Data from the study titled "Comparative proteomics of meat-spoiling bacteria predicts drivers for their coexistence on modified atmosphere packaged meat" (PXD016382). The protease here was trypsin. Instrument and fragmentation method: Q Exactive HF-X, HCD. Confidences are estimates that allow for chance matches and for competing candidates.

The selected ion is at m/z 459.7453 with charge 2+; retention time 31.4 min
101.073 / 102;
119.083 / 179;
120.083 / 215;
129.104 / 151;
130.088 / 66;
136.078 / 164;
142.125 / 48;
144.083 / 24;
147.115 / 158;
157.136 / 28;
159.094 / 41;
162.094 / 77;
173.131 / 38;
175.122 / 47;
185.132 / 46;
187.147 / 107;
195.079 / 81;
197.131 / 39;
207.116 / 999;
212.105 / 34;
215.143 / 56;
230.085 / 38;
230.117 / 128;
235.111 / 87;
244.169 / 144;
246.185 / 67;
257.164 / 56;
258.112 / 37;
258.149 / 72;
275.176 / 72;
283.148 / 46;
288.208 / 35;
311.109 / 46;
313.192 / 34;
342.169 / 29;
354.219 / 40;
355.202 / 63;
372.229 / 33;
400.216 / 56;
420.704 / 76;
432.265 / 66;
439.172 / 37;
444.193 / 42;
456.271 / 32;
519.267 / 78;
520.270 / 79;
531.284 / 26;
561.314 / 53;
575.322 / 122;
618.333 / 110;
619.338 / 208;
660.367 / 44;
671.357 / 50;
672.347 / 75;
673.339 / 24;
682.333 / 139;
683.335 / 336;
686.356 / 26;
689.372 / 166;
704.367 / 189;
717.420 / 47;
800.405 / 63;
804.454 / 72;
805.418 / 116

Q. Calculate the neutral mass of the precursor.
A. Multiplying (m/z − 1.00728) by 2 gives a neutral mass of 917.476 Da.

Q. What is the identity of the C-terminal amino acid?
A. K, that is, lysine.

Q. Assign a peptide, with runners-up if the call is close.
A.
1) TQQEWVK (99%)

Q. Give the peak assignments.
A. 101.073 [imm. Q] | 129.104 [y1-H2O] | 130.088 [y1-NH3] | 147.115 [y1] | 159.094 [imm. W] | 212.105 [b2-H2O] | 230.117 [b2] | 246.185 [y2] | 400.216 [y6-H2O++] | 432.265 [y3] | 561.314 [y4] | 671.357 [y5-H2O] | 672.347 [y5-NH3] | 689.372 [y5] | 800.405 [y6-NH3]